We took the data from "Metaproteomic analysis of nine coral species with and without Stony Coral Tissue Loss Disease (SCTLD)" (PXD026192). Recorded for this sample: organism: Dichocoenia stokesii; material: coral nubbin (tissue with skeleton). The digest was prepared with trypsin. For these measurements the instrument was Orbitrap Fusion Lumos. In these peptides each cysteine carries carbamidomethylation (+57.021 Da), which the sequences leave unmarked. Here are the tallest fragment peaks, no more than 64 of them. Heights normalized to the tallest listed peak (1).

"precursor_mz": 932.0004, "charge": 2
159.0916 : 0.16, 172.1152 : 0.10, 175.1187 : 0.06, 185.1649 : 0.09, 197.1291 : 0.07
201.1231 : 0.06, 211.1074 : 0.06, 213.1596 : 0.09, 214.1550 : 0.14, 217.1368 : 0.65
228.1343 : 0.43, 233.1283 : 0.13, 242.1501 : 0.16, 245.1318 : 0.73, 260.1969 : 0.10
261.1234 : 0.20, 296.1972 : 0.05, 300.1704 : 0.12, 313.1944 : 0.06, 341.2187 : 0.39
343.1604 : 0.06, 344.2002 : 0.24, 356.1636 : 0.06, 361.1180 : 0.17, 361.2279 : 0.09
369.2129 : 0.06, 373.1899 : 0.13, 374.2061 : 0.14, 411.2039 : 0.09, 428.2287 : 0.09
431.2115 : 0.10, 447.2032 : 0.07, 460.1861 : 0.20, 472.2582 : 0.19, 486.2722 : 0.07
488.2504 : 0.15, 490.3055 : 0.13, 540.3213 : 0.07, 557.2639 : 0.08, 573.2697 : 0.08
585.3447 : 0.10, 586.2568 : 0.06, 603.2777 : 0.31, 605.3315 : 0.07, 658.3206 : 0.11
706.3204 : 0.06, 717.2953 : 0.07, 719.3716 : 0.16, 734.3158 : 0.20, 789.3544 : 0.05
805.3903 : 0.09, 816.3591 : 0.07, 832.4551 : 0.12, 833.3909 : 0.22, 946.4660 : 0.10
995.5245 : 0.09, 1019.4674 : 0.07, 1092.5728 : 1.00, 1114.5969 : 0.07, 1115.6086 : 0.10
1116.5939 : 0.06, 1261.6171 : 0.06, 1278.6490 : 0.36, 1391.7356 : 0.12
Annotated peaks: nothing assigned
Interpretation: unknown
Observed mass: 1861.986 Da